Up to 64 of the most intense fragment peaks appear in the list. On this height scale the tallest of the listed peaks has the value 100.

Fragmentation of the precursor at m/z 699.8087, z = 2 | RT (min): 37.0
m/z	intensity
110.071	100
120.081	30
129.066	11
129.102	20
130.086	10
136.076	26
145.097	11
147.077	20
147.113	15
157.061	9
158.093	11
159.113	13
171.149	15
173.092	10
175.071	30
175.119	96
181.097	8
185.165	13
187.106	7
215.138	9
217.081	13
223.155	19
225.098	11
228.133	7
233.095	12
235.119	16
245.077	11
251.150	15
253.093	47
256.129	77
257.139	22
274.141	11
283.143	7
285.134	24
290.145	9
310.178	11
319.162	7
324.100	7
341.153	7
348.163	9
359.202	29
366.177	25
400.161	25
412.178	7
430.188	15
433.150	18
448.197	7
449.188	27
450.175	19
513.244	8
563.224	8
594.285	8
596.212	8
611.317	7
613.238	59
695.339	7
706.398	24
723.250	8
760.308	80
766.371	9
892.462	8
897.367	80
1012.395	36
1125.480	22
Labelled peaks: 110.071 [immonium H]; 120.081 [immonium F]; 136.076 [immonium Y]; 147.077 [a2]; 157.061 [b2-H2O]; 158.093 [y1-NH3]; 159.113 [SV-CO internal]; 175.071 [b2]; 175.119 [y1]; 187.106 [SV internal]; 225.098 [DH-CO internal]; 253.093 [DH internal]; 256.129 [b3-H2O]; 257.139 [HF-CO internal]; 274.141 [b3]; 285.134 [HF internal]; 290.145 [y2]; 324.100 [YC(+57.02) internal]; 366.177 [LDH internal]; 400.161 [DHF internal]; 433.150 [y3-NH3]; 448.197 [HFY internal]; 449.188 [y6++]; 450.175 [y3]; 513.244 [LDHF internal]; 563.224 [DHFY internal]; 596.212 [y4-NH3]; 613.238 [y4]; 760.308 [y5]; 897.367 [y6]; 1012.395 [y7]; 1125.480 [y8]
Top candidate: SSVLDHFYC(+57.02)DR
Estimated probability: 0.99
Modified residues: carbamidomethylation on C9
Chemical formula: C60H87N17O20S
Monoisotopic mass: 1397.6034 Da
Neutral mass: 1397.603 Da
Order taken from the database: none

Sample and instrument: Recorded for this sample: run type: standard. The fragments were produced by HCD. Sample: chemically synthesised peptides.